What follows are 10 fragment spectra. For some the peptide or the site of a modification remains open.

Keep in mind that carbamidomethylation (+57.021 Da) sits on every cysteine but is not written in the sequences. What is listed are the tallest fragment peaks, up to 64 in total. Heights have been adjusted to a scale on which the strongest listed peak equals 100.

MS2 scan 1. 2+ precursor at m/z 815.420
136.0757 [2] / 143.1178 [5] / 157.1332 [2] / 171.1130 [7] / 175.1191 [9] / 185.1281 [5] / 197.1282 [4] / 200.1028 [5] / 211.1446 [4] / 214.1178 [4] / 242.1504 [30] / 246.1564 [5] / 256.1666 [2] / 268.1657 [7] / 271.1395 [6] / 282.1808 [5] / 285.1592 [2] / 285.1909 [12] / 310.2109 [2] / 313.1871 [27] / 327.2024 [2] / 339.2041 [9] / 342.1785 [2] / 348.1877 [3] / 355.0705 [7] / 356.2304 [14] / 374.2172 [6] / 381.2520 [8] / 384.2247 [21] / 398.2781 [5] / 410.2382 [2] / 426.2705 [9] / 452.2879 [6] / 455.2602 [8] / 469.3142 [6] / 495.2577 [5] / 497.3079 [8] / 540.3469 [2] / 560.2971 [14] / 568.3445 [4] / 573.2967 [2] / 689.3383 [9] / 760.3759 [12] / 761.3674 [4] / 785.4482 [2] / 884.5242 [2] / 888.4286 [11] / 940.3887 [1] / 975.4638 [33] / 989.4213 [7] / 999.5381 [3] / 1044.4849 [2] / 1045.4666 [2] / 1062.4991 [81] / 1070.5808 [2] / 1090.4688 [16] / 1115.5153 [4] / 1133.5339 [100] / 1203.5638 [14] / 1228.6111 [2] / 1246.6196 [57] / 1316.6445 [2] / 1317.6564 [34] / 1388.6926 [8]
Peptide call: GLAAALASSQAEWQAR
Confidence in the match: 99%
Modified residues: none
Species: Trichoplusia ni
Fragment annotation: a(2) at 143.1178; int LA-CO at 157.1332; b(2) at 171.1130; y(1) at 175.1191; int LA at 185.1281; int QA at 200.1028; int AAA at 214.1178; b(3) at 242.1504; y(2) at 246.1564; int LAA at 256.1666; a(4) at 285.1909; b(4) at 313.1871; int LAAA at 327.2024; a(5) at 356.2304; y(3) at 374.2172; b(5) at 384.2247; a(6) at 469.3142; b(6) at 497.3079; y(4) at 560.2971; b(7) at 568.3445; y(5) at 689.3383; y(6) at 760.3759; y(7) at 888.4286; y(8) at 975.4638; y(9)-H2O at 1044.4849; y(9)-NH3 at 1045.4666; y(9) at 1062.4991; y(10)-H2O at 1115.5153; y(10) at 1133.5339; y(11)-H2O at 1228.6111; y(11) at 1246.6196; y(12) at 1317.6564; y(13) at 1388.6926

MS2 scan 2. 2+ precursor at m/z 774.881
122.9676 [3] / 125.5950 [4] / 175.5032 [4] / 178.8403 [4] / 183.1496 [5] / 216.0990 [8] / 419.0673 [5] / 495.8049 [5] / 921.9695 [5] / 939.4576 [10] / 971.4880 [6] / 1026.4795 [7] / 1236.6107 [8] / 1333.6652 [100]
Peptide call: SQPPLSPDTSTYQK
Confidence in the match: 90%
Modified residues: none
Species: Trichoplusia ni
Fragment annotation: b(2) at 216.0990; y(8) at 939.4576; y(9) at 1026.4795; y(11) at 1236.6107; y(12) at 1333.6652

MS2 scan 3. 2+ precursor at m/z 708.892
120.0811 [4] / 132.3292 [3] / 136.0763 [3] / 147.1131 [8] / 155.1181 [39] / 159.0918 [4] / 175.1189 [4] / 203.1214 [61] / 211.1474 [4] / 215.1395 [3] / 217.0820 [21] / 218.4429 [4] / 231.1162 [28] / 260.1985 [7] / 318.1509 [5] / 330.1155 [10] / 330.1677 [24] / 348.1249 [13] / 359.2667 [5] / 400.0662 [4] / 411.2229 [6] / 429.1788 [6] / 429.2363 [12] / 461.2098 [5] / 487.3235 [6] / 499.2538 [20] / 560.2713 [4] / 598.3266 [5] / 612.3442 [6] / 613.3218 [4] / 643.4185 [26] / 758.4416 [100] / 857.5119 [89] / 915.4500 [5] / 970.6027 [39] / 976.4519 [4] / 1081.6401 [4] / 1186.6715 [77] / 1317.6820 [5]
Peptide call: VMSELVDGVQVIK
Confidence in the match: 99%
Modified residues: none
Fragment annotation: y(1) at 147.1131; a(2) at 203.1214; int SE at 217.0820; b(2) at 231.1162; y(2) at 260.1985; b(3) at 318.1509; int MSE-H2O at 330.1155; int SEL at 330.1677; int MSE at 348.1249; y(3) at 359.2667; b(4)-H2O at 429.1788; int SELV at 429.2363; int MSEL at 461.2098; y(4) at 487.3235; b(5) at 560.2713; y(6) at 643.4185; y(7) at 758.4416; y(8) at 857.5119; y(9) at 970.6027; y(10)-H2O at 1081.6401; y(11) at 1186.6715

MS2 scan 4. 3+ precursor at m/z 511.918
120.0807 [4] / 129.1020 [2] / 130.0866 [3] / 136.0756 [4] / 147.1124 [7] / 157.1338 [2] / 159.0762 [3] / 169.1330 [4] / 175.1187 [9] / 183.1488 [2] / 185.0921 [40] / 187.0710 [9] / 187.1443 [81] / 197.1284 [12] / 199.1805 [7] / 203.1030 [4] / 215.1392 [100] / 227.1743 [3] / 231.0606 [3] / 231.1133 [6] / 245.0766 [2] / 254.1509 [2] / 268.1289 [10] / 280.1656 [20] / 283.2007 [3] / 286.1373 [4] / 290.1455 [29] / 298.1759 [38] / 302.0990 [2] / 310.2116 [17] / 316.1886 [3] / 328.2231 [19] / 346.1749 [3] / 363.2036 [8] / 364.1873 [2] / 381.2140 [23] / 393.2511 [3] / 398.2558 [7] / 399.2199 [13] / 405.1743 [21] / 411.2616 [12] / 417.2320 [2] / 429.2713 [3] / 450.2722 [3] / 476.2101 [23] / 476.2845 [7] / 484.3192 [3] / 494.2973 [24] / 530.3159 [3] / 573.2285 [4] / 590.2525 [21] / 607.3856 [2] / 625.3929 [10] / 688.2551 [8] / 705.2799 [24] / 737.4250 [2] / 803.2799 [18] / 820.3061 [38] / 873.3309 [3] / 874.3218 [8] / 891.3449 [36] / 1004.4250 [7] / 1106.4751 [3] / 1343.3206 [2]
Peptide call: TLLTTLADDNADDR
Confidence in the match: 99%
Modified residues: none
Fragment annotation: int AD-CO at 159.0762; y(1) at 175.1187; int TT-H2O at 185.0921; int AD at 187.0710; a(2) at 187.1443; b(2)-H2O at 197.1284; int LL-CO at 199.1805; int TT at 203.1030; b(2) at 215.1392; int LL at 227.1743; int DD at 231.0606; y(2) at 290.1455; int LTT-H2O at 298.1759; int ADD at 302.0990; b(3)-H2O at 310.2116; int LTT at 316.1886; b(3) at 328.2231; y(3) at 405.1743; b(4)-H2O at 411.2616; b(4) at 429.2713; y(4) at 476.2101; b(5) at 530.3159; y(5)-NH3 at 573.2285; y(5) at 590.2525; b(6)-H2O at 625.3929; y(6)-NH3 at 688.2551; y(6) at 705.2799; y(7)-NH3 at 803.2799; y(7) at 820.3061; y(8)-H2O at 873.3309; y(8)-NH3 at 874.3218; y(8) at 891.3449; y(9) at 1004.4250

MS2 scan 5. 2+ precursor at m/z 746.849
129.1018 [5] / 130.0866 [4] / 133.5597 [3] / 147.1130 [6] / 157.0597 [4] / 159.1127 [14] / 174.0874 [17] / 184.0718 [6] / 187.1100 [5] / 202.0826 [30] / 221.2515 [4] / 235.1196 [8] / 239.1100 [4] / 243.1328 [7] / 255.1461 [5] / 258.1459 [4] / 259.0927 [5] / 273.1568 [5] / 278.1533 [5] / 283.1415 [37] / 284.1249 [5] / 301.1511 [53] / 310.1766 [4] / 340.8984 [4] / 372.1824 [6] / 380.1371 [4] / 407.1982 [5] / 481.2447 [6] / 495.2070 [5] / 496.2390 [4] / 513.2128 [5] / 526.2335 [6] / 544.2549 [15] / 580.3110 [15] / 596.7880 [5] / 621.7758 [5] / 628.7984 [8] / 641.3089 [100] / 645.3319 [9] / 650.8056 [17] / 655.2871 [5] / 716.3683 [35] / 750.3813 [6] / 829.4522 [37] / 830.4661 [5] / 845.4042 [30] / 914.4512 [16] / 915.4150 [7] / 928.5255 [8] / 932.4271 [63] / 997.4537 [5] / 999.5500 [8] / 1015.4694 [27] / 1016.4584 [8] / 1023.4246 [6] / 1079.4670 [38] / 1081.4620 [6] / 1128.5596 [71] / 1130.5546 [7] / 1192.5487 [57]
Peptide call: NSVLM(+15.99)SGFPHEMK
Confidence in the match: 65%
Other possibilities: NSVIM(+15.99)SGFPHEMK, 35%
Fragment annotation, assuming the first: y(1)-H2O at 129.1018; y(1)-NH3 at 130.0866; y(1) at 147.1130; int SV-CO at 159.1127; a(2) at 174.0874; b(2)-H2O at 184.0718; int SV at 187.1100; b(2) at 202.0826; int PH at 235.1196; a(3) at 273.1568; y(2) at 278.1533; b(3)-H2O at 283.1415; b(3)-NH3 at 284.1249; b(3) at 301.1511; y(3) at 407.1982; y(4) at 544.2549; y(5) at 641.3089; y(7) at 845.4042; y(8) at 932.4271; y(9)-CH4SO at 1015.4694; y(9) at 1079.4670; y(10)-CH4SO at 1128.5596; y(10) at 1192.5487

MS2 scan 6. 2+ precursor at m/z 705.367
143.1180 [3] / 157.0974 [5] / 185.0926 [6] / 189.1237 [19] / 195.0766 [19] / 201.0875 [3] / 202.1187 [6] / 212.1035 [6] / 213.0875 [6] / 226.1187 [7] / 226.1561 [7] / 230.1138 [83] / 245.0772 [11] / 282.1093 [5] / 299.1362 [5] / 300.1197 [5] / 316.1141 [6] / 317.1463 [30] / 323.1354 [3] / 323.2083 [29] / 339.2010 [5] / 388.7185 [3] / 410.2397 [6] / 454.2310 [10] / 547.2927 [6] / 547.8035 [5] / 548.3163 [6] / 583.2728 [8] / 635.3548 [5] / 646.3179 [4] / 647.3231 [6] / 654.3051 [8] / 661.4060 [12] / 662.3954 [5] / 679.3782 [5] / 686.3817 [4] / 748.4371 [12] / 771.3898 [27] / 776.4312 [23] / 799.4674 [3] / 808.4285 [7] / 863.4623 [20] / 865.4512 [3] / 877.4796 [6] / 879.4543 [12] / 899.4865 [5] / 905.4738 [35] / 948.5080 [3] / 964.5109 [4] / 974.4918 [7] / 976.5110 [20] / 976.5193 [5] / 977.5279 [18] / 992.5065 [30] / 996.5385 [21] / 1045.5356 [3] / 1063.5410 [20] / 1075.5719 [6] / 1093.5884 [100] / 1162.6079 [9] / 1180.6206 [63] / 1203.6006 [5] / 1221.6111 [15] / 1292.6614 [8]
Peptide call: TQSPPKPQIDEAV
Confidence in the match: 99%
Modified residues: none
Species: Trichoplusia ni
Fragment annotation: int SP-CO at 157.0974; int SP at 185.0926; y(2) at 189.1237; int EA at 201.0875; a(2) at 202.1187; b(2)-H2O at 212.1035; b(2)-NH3 at 213.0875; int PQ at 226.1187; int PK at 226.1561; b(2) at 230.1138; int DE at 245.0772; b(3)-H2O at 299.1362; b(3)-NH3 at 300.1197; int DEA at 316.1141; b(3) at 317.1463; int PPK at 323.2083; int PQI at 339.2010; int SPPK at 410.2397; int PQID at 454.2310; y(10)^2 at 547.2927; int PPKPQ at 548.3163; int PQIDE at 583.2728; int PPKPQI at 661.4060; int PKPQID at 679.3782; y(7) at 771.3898; y(8) at 899.4865; y(9) at 996.5385; y(10)-H2O at 1075.5719; y(10) at 1093.5884; y(11)-H2O at 1162.6079; y(11) at 1180.6206; b(11)-H2O at 1203.6006; b(11) at 1221.6111; b(12) at 1292.6614

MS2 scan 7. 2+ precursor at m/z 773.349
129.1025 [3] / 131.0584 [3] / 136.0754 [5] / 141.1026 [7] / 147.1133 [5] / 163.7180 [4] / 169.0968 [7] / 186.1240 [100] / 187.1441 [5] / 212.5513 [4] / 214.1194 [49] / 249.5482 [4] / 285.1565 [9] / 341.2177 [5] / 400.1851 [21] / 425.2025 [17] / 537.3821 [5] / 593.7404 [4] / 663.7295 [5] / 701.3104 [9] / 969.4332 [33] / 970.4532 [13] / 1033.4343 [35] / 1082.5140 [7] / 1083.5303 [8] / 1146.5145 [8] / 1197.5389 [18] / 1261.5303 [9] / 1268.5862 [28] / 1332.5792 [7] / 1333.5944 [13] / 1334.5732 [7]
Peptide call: NVADIGQM(+15.99)FEYDK
Confidence in the match: 99%
Modified residues: oxidation on M8
Species: Trichoplusia ni
Fragment annotation: y(1)-H2O at 129.1025; imm. Y at 136.0754; y(1) at 147.1133; a(2) at 186.1240; b(2) at 214.1194; b(3) at 285.1565; b(4) at 400.1851; y(3) at 425.2025; y(5) at 701.3104; y(8)-CH4SO at 969.4332; y(8) at 1033.4343; y(9)-CH4SO at 1082.5140; y(9) at 1146.5145; y(10)-CH4SO at 1197.5389; y(10) at 1261.5303; y(11)-CH4SO at 1268.5862; y(11) at 1332.5792

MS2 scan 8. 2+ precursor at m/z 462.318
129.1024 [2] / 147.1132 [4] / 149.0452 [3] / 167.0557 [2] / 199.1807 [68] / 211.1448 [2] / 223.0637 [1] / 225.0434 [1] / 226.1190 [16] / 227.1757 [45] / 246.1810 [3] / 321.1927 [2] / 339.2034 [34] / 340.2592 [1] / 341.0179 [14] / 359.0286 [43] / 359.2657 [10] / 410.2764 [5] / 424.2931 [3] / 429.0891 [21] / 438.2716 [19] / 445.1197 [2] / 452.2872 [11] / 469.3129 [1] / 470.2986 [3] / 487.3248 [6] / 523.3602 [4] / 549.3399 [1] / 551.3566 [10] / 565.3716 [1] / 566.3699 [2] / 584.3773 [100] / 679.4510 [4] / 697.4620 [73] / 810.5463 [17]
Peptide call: IIIPQLVK
Confidence in the match: 99%
Modified residues: none
Species: Trichoplusia ni
Fragment annotation: y(1)-H2O at 129.1024; y(1) at 147.1132; a(2) at 199.1807; int IP at 211.1448; int PQ at 226.1190; b(2) at 227.1757; y(2) at 246.1810; int IPQ at 339.2034; b(3) at 340.2592; y(3) at 359.2657; int PQLV at 438.2716; int IIPQ at 452.2872; y(4)-H2O at 469.3129; y(4)-NH3 at 470.2986; y(4) at 487.3248; b(5) at 565.3716; y(5) at 584.3773; y(6) at 697.4620; y(7) at 810.5463

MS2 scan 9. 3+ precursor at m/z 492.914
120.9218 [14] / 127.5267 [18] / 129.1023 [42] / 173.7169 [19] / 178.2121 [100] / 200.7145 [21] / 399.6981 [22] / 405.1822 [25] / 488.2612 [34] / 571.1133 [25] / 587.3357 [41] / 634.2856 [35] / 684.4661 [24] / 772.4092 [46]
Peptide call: KTAGM(+15.99)EAGQVGFHK
Confidence in the match: 90%
Modified residues: oxidation on M5
Species: Trichoplusia ni
Fragment annotation: y(1)-H2O at 129.1023; y(4) at 488.2612; y(5) at 587.3357; b(6) at 634.2856; y(7) at 772.4092

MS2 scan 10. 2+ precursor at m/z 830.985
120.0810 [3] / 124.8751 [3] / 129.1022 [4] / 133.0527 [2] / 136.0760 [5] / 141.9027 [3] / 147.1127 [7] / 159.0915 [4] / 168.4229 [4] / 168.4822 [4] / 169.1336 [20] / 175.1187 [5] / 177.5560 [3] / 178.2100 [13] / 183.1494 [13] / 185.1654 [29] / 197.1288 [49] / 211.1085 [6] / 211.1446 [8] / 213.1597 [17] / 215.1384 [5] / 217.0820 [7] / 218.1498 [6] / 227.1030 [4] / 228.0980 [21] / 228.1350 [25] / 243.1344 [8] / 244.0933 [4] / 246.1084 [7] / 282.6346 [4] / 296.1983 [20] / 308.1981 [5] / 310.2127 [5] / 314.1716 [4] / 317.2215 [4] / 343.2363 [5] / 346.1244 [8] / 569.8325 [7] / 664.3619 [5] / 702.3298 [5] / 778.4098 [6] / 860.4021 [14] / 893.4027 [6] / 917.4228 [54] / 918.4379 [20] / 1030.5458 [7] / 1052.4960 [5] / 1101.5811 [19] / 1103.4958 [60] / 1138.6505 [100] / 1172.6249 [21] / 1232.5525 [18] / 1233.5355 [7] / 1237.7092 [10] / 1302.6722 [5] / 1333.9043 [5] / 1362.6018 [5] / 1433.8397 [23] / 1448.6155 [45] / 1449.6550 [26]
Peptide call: VQPVVPEVVANSVPVK
Confidence in the match: 90%
Modified residues: none
Species: Trichoplusia ni
Fragment annotation: y(1)-H2O at 129.1022; y(1) at 147.1127; b(2)-NH3 at 211.1085; b(2) at 228.1350; int PVV at 296.1983; y(3) at 343.2363; y(11)^2 at 569.8325; y(11) at 1138.6505; y(12) at 1237.7092; y(14) at 1433.8397

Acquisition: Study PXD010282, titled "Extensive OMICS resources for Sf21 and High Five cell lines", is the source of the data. Species in the dataset: Spodoptera frugiperda and Trichoplusia ni. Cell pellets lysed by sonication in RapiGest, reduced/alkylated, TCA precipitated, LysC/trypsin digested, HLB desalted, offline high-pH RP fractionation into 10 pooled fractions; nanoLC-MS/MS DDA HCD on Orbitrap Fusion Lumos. The proteins had been digested by trypsin. Where isotope peaks gave a fragment's charge, it was converted to its singly charged m/z.